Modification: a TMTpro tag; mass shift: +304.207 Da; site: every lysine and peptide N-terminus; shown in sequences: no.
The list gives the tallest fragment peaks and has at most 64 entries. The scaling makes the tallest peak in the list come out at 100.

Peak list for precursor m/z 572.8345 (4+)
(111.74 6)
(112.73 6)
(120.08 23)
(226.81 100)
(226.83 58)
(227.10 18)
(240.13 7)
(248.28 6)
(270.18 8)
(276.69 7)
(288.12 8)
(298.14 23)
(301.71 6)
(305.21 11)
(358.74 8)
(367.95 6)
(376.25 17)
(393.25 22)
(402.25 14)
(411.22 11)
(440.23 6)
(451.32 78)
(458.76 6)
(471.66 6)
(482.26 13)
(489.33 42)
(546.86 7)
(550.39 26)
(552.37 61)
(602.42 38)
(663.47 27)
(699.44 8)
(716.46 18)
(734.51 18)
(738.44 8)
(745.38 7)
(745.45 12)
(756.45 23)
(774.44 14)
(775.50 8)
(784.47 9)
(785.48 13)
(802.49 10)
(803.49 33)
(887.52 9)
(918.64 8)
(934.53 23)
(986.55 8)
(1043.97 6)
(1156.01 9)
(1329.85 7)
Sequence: ALLNSMVIGVTEGFTK
Match confidence: 99%
Modifications: only the fixed ones
Molecular formula: C91[13C]14H176N20[15N]4O29S
Precursor mass error: -0.8 ppm
Explained intensity: 47%
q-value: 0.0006
Precursor neutral mass: 2287.309 Da
Matched peaks: 451.32 (y1), 552.37 (y2), 276.69 (y2++), 699.44 (y3), 756.45 (y4), 986.55 (y6), 376.25 (b1), 489.33 (b2), 602.42 (b3), 716.46 (b4), 803.49 (b5), 934.53 (b6), 738.44 (y4-H2O), 785.48 (b5-H2O), 775.50 (a5), 270.18 (VIG internal), 288.12 (TEG internal), 120.08 (Imm-F), 305.21 (intact tag)

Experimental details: Proteolytic enzyme: trypsin. For these measurements the instrument was Orbitrap Fusion Lumos.